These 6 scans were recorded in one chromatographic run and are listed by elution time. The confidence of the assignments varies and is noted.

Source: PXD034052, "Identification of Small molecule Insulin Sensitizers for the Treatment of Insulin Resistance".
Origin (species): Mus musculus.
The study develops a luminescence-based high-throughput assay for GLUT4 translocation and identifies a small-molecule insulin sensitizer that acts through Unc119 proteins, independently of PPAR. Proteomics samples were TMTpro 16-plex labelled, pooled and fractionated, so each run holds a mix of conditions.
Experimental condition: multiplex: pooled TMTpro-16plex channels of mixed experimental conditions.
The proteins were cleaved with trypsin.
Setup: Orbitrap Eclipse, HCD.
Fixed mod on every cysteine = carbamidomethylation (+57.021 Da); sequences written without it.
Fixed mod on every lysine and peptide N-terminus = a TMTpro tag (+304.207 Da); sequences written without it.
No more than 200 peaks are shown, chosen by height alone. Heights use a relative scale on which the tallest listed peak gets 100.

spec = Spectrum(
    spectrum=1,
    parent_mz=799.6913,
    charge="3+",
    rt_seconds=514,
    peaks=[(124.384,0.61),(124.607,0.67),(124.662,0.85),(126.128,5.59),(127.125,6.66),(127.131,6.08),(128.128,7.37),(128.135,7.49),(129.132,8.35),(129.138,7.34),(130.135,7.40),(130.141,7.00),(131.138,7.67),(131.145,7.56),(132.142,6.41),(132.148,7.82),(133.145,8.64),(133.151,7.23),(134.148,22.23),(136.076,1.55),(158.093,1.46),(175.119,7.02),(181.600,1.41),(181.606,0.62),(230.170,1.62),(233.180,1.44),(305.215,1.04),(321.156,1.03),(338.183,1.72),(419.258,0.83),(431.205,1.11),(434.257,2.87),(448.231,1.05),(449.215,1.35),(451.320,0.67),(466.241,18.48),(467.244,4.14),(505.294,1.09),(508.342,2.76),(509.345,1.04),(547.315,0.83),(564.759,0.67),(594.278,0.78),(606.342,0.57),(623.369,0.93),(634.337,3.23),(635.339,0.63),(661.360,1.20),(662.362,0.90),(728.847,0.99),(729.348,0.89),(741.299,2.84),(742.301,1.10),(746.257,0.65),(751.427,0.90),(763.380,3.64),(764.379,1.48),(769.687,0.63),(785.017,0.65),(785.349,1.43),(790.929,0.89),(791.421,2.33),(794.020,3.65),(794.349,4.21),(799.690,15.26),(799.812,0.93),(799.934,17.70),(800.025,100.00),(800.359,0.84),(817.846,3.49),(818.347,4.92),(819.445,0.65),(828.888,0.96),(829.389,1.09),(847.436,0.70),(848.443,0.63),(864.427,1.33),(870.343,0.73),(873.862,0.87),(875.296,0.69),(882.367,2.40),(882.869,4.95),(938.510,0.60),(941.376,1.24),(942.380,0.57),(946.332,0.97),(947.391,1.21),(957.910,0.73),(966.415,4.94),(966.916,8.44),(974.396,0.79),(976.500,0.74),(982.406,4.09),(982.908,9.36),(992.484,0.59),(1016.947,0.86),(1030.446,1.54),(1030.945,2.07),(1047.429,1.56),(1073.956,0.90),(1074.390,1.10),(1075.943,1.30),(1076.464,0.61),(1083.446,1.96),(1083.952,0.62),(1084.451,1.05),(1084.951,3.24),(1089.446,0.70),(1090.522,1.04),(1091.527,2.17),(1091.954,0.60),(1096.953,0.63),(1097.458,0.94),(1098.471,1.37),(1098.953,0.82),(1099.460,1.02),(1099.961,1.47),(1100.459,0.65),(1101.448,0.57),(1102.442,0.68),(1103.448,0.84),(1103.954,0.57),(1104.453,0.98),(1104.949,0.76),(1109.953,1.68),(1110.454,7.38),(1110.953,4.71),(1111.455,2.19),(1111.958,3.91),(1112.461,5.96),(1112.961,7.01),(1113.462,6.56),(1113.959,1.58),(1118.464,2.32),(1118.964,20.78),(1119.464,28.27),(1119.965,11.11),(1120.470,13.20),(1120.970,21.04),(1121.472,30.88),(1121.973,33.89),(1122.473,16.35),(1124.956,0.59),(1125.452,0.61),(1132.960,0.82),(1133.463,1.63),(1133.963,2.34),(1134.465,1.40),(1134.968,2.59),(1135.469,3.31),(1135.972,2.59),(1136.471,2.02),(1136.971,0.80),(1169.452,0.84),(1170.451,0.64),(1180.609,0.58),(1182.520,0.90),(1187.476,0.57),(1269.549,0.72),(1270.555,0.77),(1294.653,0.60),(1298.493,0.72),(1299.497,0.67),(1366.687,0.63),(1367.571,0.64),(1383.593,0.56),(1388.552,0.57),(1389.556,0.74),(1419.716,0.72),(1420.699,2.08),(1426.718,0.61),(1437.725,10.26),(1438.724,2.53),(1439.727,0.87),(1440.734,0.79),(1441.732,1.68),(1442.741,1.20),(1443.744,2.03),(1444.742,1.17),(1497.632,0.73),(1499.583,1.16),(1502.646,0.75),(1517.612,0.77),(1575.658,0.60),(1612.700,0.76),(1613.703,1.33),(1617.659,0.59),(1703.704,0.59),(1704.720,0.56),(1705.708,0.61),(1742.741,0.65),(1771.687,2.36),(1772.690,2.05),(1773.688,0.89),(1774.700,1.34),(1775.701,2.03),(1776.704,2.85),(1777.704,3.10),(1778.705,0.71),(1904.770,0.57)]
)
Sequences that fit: unidentified

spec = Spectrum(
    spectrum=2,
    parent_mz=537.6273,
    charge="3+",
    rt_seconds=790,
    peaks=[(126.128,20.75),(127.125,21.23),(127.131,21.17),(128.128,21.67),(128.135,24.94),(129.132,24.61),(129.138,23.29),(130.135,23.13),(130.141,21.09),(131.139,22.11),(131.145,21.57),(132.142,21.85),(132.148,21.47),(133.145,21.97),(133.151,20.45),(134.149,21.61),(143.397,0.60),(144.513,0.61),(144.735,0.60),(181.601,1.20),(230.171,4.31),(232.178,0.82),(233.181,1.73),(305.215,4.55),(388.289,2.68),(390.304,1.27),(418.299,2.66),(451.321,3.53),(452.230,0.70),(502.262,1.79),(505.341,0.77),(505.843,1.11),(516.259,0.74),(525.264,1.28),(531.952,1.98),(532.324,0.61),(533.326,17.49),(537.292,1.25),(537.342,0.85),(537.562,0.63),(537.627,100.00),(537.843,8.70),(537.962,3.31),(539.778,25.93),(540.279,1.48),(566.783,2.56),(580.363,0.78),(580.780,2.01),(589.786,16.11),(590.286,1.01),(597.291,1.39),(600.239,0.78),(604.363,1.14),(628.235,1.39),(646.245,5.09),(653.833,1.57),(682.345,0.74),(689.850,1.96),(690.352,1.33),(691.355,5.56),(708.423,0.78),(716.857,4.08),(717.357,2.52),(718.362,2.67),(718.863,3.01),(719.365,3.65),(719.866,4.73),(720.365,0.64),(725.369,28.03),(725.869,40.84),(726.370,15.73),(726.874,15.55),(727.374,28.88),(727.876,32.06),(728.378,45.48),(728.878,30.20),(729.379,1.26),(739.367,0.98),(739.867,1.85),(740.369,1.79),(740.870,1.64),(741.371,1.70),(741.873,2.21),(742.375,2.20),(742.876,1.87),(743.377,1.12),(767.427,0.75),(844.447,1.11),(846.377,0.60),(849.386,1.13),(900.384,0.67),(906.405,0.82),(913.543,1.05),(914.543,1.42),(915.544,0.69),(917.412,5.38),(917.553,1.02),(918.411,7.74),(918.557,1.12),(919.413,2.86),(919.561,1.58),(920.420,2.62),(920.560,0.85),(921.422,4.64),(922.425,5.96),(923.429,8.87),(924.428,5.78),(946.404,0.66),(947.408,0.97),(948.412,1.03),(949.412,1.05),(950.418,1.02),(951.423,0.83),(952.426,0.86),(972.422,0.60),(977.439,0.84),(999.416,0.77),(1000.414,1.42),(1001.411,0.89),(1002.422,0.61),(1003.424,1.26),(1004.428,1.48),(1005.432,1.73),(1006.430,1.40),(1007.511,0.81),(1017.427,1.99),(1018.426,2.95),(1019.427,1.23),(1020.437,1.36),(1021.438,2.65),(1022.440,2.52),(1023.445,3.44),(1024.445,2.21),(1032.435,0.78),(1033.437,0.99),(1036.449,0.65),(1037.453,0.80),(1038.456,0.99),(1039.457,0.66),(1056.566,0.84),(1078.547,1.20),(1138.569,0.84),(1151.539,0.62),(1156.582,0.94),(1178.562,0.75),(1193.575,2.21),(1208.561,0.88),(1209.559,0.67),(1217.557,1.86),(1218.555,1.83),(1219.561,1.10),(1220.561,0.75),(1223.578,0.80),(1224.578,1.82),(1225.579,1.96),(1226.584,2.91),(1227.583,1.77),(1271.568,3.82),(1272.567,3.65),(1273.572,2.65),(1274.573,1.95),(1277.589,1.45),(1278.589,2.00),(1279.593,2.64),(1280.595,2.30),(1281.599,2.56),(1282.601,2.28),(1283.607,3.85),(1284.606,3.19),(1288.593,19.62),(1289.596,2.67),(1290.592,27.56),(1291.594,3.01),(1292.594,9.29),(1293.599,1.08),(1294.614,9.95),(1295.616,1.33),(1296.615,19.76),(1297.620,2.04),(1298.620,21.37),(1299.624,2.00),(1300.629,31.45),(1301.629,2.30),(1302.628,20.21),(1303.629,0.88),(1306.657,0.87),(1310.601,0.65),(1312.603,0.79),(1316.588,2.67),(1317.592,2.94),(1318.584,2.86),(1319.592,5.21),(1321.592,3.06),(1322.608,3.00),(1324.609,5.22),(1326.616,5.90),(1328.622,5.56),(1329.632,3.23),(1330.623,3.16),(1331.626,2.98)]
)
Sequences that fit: no reliable match

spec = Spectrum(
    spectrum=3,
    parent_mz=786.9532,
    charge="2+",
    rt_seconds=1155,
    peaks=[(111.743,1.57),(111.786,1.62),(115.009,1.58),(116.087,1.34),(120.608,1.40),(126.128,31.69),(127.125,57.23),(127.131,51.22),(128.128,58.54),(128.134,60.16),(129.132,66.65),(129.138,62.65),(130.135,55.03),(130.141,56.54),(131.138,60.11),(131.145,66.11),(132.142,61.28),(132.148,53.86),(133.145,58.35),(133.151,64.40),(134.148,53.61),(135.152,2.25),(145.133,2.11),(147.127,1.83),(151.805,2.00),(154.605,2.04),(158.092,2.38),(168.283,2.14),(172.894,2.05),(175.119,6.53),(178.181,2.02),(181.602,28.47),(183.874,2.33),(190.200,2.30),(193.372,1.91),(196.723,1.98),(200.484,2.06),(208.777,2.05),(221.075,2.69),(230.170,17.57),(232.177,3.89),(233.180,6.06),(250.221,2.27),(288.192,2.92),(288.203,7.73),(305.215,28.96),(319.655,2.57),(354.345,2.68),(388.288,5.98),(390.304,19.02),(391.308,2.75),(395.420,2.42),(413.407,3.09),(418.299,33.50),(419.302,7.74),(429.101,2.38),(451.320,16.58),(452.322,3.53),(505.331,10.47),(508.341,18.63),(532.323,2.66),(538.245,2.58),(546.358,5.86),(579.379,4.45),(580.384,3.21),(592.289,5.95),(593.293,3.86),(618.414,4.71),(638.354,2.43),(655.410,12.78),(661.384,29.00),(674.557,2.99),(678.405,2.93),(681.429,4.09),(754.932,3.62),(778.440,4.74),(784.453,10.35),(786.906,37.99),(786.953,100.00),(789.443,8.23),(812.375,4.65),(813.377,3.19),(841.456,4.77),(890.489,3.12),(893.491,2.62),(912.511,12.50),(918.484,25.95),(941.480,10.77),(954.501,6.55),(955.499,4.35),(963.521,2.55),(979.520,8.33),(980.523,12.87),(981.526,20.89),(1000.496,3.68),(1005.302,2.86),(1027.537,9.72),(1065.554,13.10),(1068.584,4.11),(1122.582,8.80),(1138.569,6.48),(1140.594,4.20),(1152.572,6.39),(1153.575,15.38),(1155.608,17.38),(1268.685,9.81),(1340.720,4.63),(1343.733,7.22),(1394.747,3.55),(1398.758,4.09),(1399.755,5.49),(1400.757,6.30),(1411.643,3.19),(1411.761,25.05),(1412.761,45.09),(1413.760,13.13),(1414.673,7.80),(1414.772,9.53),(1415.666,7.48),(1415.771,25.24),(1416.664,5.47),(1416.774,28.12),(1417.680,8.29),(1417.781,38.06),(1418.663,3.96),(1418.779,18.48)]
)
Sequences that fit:
1. LQDQEFGK (0.90)
Interpreted peaks: tag reporter at 126.13; tag reporter at 127.13; tag reporter at 127.13; tag reporter at 128.13; tag reporter at 128.13; tag reporter at 129.13; tag reporter at 129.14; tag reporter at 130.14; tag reporter at 130.14; tag reporter at 131.14; tag reporter at 131.15; tag reporter at 132.14; tag reporter at 132.15; tag reporter at 133.15; tag reporter at 133.15; tag reporter at 134.15; tag reporter at 135.15; cleaved tag at 305.22; a1 at 390.30; a1 isotope at 391.31; b1 at 418.30; b1 isotope at 419.30; y1 at 451.32; y1 isotope at 452.32; y2 at 508.34; b2 at 546.36; y3 at 655.41; b3 at 661.38; parent-NH3^2 at 778.44; y4 at 784.45; parent^2 at 786.95; b4 at 789.44; a5 at 890.49; y5 at 912.51; b5 at 918.48; y6 at 1027.54; b6 at 1065.55; b7 at 1122.58; y7-NH3 at 1138.57

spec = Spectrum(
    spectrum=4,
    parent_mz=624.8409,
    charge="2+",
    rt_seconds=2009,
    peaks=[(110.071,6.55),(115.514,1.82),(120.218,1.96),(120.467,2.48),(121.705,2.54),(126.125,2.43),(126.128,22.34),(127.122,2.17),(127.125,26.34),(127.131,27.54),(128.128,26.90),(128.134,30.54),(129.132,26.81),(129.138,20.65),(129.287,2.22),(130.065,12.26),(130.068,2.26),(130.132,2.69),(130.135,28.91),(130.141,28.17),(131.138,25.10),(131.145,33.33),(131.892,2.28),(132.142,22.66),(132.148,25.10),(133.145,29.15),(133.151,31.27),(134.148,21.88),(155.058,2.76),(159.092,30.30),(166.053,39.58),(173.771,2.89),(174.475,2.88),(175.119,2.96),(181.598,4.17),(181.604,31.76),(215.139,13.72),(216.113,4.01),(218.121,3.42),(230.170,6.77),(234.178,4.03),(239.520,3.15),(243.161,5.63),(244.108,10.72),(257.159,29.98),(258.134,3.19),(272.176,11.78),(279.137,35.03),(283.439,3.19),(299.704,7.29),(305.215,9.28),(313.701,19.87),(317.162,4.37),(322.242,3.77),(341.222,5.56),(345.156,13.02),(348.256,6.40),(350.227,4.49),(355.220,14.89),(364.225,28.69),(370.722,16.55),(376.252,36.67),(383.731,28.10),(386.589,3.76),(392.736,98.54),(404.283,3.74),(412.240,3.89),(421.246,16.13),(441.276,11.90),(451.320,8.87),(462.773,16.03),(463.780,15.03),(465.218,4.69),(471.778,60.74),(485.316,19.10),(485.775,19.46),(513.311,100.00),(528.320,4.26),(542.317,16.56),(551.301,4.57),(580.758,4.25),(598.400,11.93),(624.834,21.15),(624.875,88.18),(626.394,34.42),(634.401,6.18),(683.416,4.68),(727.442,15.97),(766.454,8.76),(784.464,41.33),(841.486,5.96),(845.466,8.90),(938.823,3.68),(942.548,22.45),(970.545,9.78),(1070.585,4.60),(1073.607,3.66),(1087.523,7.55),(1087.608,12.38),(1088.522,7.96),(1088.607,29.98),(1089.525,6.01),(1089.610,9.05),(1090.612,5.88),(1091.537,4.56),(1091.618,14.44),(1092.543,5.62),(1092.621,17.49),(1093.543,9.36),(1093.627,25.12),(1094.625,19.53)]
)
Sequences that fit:
1. AHLTGWLM(ox) (0.99)
Interpreted peaks: Imm-H at 110.07; tag reporter at 126.13; tag reporter at 126.13; tag reporter at 127.12; tag reporter at 127.13; tag reporter at 127.13; tag reporter at 128.13; tag reporter at 128.13; tag reporter at 129.13; tag reporter at 129.14; tag reporter at 130.13; tag reporter at 130.14; tag reporter at 130.14; tag reporter at 131.14; tag reporter at 131.15; tag reporter at 132.14; tag reporter at 132.15; tag reporter at 133.15; tag reporter at 133.15; tag reporter at 134.15; Imm-W at 159.09; y1 at 166.05; y2-CH4SO at 215.14; internal GW-CO at 216.11; internal GW at 244.11; y2 at 279.14; cleaved tag at 305.22; internal TGW at 345.16; a1 at 348.26; b4-H2O^2 at 355.22; b4^2 at 364.23; b1 at 376.25; b5-H2O^2 at 383.73; b5^2 at 392.74; y3 at 465.22; a2 at 485.32; b6^2 at 485.78; b2 at 513.31; b7^2 at 542.32; a3 at 598.40; b4 at 727.44; b5-H2O at 766.45; b5 at 784.46; a6 at 942.55; b6 at 970.55

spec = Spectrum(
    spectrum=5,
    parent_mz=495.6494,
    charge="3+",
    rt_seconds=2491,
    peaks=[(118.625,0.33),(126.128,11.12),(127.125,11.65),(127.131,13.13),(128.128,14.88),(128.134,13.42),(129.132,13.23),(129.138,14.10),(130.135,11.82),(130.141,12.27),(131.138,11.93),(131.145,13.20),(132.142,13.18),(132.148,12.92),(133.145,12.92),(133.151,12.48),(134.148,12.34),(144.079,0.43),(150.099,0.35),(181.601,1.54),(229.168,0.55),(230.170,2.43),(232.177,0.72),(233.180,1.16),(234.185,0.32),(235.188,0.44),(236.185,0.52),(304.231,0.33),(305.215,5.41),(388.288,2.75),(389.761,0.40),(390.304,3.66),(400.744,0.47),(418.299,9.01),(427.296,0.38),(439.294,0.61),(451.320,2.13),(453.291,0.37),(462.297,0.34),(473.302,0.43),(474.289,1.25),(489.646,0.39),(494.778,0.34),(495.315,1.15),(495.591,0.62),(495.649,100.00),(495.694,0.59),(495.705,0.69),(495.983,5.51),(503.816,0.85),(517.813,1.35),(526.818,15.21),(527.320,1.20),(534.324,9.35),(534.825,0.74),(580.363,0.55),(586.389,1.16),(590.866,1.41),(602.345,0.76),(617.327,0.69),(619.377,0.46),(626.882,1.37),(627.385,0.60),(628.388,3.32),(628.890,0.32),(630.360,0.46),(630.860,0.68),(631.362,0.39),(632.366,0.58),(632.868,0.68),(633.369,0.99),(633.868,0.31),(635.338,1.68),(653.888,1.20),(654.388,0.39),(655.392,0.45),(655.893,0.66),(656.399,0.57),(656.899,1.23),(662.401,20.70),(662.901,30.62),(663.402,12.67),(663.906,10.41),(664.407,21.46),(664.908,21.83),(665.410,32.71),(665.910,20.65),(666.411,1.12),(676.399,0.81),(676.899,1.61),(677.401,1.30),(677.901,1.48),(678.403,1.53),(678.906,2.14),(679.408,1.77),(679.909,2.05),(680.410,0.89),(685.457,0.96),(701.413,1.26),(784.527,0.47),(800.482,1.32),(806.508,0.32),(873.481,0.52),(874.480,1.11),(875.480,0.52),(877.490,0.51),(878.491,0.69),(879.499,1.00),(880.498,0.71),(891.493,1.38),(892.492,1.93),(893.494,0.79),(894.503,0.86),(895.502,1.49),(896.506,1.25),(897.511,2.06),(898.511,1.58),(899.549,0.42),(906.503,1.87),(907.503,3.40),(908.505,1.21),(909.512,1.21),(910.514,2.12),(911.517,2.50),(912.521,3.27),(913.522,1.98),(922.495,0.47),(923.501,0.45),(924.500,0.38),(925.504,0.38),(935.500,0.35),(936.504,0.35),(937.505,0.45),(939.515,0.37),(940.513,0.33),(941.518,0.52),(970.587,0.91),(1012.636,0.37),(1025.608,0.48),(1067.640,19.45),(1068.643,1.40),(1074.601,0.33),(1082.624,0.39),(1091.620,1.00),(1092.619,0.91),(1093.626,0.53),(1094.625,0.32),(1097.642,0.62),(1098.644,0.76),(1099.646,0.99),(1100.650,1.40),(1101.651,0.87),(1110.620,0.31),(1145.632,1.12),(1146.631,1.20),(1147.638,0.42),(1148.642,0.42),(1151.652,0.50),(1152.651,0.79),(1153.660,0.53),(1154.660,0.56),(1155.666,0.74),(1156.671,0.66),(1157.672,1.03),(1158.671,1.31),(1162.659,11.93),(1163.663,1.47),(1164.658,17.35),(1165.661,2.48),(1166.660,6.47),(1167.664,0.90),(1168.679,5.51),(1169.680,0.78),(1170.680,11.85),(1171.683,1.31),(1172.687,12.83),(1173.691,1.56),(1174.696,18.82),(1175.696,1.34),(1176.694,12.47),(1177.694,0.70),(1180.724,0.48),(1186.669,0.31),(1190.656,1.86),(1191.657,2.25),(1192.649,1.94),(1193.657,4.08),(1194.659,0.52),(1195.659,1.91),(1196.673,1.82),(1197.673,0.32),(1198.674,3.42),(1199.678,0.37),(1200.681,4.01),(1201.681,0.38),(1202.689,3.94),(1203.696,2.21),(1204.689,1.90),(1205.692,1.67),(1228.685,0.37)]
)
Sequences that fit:
1. IPAVVVEK + a sodium ion in place of a proton (+21.982 Da) (site open) (0.40)
Interpreted peaks: tag reporter at 126.13; tag reporter at 127.13; tag reporter at 127.13; tag reporter at 128.13; tag reporter at 128.13; tag reporter at 129.13; tag reporter at 129.14; tag reporter at 130.14; tag reporter at 130.14; tag reporter at 131.14; tag reporter at 131.15; tag reporter at 132.14; tag reporter at 132.15; tag reporter at 133.15; tag reporter at 133.15; tag reporter at 134.15; cleaved tag at 305.22; a1 at 390.30; y4^2 at 400.74; b1 at 418.30; y1 at 451.32; parent-H2O^3 at 489.65; parent^3 at 495.65; parent^3 isotope at 495.98; y7^2 at 534.32; y7^2 isotope at 534.83; b3 at 586.39; y2 at 602.35; b4 at 685.46; y3 at 701.41; b5 at 784.53; y4 at 800.48; y5 at 899.55; y6 at 970.59; y7 at 1067.64; y7 isotope at 1068.64

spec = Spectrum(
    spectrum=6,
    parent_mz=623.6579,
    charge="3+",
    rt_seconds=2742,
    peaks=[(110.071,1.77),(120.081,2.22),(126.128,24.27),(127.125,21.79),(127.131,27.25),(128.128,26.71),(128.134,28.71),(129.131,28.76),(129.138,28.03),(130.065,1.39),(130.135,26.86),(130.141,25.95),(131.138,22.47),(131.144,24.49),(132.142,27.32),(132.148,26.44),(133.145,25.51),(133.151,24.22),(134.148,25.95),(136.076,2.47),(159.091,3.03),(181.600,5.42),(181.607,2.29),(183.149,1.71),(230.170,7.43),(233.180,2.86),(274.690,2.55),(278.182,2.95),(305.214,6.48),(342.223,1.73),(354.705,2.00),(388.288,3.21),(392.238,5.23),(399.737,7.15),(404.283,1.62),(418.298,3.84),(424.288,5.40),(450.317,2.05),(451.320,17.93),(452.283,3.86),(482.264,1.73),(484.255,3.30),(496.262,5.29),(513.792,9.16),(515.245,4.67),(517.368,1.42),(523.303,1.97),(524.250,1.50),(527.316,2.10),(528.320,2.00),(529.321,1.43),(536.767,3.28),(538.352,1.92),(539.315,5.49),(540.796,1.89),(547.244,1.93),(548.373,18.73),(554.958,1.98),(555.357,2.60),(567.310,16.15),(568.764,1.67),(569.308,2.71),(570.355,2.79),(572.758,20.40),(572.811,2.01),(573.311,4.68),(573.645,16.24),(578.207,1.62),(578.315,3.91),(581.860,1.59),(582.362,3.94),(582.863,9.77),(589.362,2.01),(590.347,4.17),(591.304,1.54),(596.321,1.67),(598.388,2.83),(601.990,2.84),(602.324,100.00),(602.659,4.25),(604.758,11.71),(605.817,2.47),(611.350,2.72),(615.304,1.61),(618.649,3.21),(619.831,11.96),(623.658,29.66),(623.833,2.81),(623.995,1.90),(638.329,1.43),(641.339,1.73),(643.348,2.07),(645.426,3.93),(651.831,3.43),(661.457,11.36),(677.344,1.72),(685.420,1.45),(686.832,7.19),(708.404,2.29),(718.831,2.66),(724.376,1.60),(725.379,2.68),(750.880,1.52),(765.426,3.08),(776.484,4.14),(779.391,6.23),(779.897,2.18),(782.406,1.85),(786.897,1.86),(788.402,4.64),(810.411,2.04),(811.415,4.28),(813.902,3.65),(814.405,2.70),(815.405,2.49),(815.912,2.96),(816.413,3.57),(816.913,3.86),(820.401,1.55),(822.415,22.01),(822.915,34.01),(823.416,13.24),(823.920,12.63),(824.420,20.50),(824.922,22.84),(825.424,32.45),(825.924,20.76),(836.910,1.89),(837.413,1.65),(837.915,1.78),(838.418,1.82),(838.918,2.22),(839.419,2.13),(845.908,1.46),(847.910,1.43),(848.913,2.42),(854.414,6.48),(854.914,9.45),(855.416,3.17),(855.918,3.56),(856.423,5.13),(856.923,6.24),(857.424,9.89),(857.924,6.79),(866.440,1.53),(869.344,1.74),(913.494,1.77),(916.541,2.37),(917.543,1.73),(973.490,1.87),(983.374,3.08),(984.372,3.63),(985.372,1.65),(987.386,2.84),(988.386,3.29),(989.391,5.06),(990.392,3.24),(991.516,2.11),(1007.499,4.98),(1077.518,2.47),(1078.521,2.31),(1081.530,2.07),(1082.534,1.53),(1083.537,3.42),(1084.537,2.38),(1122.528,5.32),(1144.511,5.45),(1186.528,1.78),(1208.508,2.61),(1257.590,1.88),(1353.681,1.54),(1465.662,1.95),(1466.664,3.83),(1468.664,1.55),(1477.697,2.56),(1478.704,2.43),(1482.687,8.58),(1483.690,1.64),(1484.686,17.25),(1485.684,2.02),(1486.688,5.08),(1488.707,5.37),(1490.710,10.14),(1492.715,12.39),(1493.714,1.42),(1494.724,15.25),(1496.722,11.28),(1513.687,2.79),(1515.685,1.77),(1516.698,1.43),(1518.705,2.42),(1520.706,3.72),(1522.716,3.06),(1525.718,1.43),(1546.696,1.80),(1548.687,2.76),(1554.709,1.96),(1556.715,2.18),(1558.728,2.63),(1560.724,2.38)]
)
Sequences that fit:
1. FDM(ox)ELDDLPK, carrying a sodium ion in place of a proton (+21.982 Da) at an undetermined site (0.40)
Interpreted peaks: Imm-F at 120.08; tag reporter at 126.13; tag reporter at 127.13; tag reporter at 127.13; tag reporter at 128.13; tag reporter at 128.13; tag reporter at 129.13; tag reporter at 129.14; tag reporter at 130.14; tag reporter at 130.14; tag reporter at 131.14; tag reporter at 131.14; tag reporter at 132.14; tag reporter at 132.15; tag reporter at 133.15; tag reporter at 133.15; tag reporter at 134.15; y2^2 at 274.69; cleaved tag at 305.21; a1 at 424.29; y1 at 451.32; b1 at 452.28; y6^2 at 513.79; a2 at 539.32; y2 at 548.37; b2 at 567.31; y7-H2O^2 at 569.31; y7^2 at 578.32; parent-CH4SO^3 at 602.32; parent-CH4SO^3 isotope at 602.66; y8-CH4SO^2 at 619.83; parent^3 at 623.66; parent^3 isotope at 624.00; y8^2 at 651.83; y3 at 661.46; y4 at 776.48; b4-CH4SO at 779.39; y5 at 913.49; b7-CH4SO at 1144.51; b7 at 1208.51; b8-CH4SO at 1257.59; y9-CH4SO at 1353.68